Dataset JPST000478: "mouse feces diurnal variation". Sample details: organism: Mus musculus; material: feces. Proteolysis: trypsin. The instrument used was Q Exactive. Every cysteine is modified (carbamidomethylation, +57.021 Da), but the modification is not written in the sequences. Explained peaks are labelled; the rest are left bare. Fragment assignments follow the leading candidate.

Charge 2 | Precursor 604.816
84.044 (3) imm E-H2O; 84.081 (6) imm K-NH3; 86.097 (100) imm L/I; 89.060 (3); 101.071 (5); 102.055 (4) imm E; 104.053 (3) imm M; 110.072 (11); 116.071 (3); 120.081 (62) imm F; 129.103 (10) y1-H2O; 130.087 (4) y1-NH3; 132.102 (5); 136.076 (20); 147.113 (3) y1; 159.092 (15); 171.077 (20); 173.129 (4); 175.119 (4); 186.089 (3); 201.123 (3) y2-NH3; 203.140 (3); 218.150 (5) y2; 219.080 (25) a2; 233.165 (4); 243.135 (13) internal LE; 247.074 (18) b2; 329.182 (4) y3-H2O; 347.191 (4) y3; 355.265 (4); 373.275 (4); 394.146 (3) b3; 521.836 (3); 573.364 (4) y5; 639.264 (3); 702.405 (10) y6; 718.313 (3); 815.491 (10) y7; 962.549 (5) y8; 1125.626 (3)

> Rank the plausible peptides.
DMFLEIIEAK
Estimated confidence: 0.99

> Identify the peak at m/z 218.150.
The peak at m/z 218.150 comes from y2, that is, the last 2 residues (AK), charge 1+.

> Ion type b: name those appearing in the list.
b2 and b3.

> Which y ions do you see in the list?
y1, y2, y3, y5, y6, y7 and y8.

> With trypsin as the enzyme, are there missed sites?
No missed sites.